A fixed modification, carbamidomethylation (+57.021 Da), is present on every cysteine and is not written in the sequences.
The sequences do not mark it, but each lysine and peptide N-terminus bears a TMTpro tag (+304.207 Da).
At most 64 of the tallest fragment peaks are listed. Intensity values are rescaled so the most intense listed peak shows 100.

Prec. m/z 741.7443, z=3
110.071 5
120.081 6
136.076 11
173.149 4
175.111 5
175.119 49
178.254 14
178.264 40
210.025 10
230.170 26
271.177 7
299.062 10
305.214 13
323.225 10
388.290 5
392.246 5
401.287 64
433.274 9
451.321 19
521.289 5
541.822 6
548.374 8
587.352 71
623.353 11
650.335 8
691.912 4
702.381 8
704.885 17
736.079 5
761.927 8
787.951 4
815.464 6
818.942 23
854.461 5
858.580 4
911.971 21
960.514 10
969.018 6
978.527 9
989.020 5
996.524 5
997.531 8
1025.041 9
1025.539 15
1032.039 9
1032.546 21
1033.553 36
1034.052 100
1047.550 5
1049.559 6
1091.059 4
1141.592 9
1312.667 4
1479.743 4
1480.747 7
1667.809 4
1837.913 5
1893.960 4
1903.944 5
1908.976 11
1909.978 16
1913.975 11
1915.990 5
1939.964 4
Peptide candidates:
#1 SEEKYYIDADLLR	very strong, 99%
Calculated mass: 2222.2080 Da | Explained intensity: 41% | Protein: Nuclear pore complex protein Nup54 (Nup54, Q8BTS4) | Location: 452-464 | Organism: Mus musculus | Order taken from the database: none
Fragment matches:
- 136.076: Imm-Y
- 175.119: y1
- 271.177: y2-NH3
- 305.214: intact tag
- 392.246: b1
- 401.287: y3
- 521.289: b2
- 541.822: b4++
- 587.352: y5
- 623.353: b5++
- 650.335: b3
- 702.381: y6
- 704.885: b6++
- 815.464: y7
- 818.942: b8++
- 854.461: b9++
- 911.971: b10++
- 960.514: y8-H2O
- 978.527: y8
- 1141.592: y9

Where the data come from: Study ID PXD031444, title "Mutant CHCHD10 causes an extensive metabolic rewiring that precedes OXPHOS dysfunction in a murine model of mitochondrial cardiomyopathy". Sample origin: Mus musculus. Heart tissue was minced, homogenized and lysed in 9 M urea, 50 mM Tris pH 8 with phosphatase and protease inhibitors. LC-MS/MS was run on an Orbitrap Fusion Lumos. Sample conditions: material: heart. Peptides were generated by digestion with trypsin. For these measurements the instrument was Orbitrap Fusion Lumos and fragmentation was done by HCD.